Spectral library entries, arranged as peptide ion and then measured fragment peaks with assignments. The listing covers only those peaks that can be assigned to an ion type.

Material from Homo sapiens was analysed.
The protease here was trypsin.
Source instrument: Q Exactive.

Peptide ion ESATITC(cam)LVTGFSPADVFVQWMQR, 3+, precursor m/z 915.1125
141.102	3	int. PA-CO
169.096	4	int. PA
175.119	10	y1
201.123	2	int. VT
228.134	4	int. VQ
235.106	2	int. FS
247.143	3	int. VF
256.128	3	int. SPA
284.123	29	int. PAD
303.175	13	y2
371.155	25	b4-H2O
375.167	6	int. ITC(cam)
383.190	7	int. PADV
434.216	17	y3
474.241	7	int. TC(cam)LV
484.237	9	b5-H2O
502.252	3	b5
530.261	6	int. PADVF
585.282	5	b6-H2O
603.282	3	y4-NH3
620.294	37	y4
731.334	5	y5-NH3
748.353	64	y5
763.324	3	b7
847.423	61	y6
858.402	9	b8-H2O
876.411	8	b8
957.469	9	b9-H2O
975.485	5	b9
977.468	6	y7-NH3
994.490	97	y7
1076.531	3	b10
1093.555	28	y8
1115.541	5	b11-H2O
1133.564	7	b11
1208.589	35	y9
1279.641	7	y10
1280.620	13	b12
1349.629	3	b13-H2O
1376.672	100	y11
1463.707	25	y12
1667.805	5	y14
Estimated confidence: 0.99

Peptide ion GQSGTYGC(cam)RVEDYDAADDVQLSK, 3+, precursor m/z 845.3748
169.060	27	b2-NH3
186.087	40	b2
234.144	8	y2
258.110	6	int. DAA
273.117	4	b3
347.226	8	y3
574.356	9	y5
689.377	6	y6
804.407	21	y7
875.440	13	y8
946.484	20	y9
970.932	9	y17++
1061.496	23	y10
2261.993	46	y20
2349.025	100	y21
Estimated confidence: 0.99

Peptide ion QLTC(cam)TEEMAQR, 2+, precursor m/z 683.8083
175.119	12	y1
214.154	23	a2
224.139	7	b2-H2O
225.123	2	b2-NH3
234.089	2	int. TC(cam)-CO
242.150	7	b2
262.085	4	int. TC(cam)
325.187	3	b3-H2O
326.170	9	b3-NH3
343.198	1	b3
374.213	12	y3
505.251	15	y4
634.292	19	y5
763.339	32	y6
864.391	45	y7
1024.415	38	y8
1125.461	100	y9
Estimated confidence: 0.99

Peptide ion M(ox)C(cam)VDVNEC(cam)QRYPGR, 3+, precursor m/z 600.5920
165.102	2	y3++
175.119	14	y1
308.074	6	b2
407.143	3	b3
468.727	5	y7++
492.257	3	y4
1179.532	26	y9
1278.604	49	y10
1393.626	100	y11
1492.691	69	y12
1652.727	27	y13
Estimated confidence: 0.99